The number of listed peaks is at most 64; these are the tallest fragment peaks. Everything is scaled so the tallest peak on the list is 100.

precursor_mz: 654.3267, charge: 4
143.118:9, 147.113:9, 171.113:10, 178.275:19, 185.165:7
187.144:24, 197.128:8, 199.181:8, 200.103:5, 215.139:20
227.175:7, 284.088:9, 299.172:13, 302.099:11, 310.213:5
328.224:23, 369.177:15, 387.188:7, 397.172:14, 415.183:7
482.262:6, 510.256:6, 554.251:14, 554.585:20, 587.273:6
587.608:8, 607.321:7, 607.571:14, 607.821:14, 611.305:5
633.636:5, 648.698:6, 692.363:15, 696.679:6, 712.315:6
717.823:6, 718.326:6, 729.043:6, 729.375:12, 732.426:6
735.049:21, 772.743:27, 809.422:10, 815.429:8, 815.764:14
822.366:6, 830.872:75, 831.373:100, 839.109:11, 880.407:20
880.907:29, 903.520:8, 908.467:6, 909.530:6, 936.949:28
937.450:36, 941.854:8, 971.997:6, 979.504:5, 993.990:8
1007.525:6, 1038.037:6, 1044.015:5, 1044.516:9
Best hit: EGDLITLLVPEARDGWHYGESEK [highly likely]
Formula: C116H176N30O39 | Theoretical neutral mass: 2613.2711 Da | Backbone bonds with an ion: 9 of 22 | Measured neutral mass: 2613.278 Da | Residues whose order the peaks leave open: E1-D3, T6-L7, P10-E11, A12-H17, Y18-E22
Fragment annotation: y1 = 147.113, b3-H2O = 284.088, b3 = 302.099, LVP internal = 310.213, LIT internal = 328.224, a4 = 387.188, b4-H2O = 397.172, b4 = 415.183, b5-H2O = 510.256, y14³⁺ = 554.251, y14³⁺ iso1 = 554.585, y15³⁺ = 587.273, y15³⁺ iso1 = 587.608, b6-H2O = 611.305, y6 = 712.315, y12²⁺ = 717.823, y12²⁺ iso1 = 718.326, y14-NH3²⁺ = 822.366, y14²⁺ = 830.872, y14²⁺ iso1 = 831.373, y15²⁺ = 880.407, y15²⁺ iso1 = 880.907, y16²⁺ = 936.949, y16²⁺ iso1 = 937.450, y18²⁺ = 1044.015, y18²⁺ iso1 = 1044.516

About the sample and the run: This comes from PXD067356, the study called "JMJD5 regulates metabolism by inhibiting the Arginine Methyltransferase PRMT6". Organisms in this study: Homo sapiens and Mus musculus. The sample: genotype: JMJD5 wild type. Protease for the digest: trypsin. The instrument in this experiment was Orbitrap Fusion Lumos; ions were fragmented by HCD.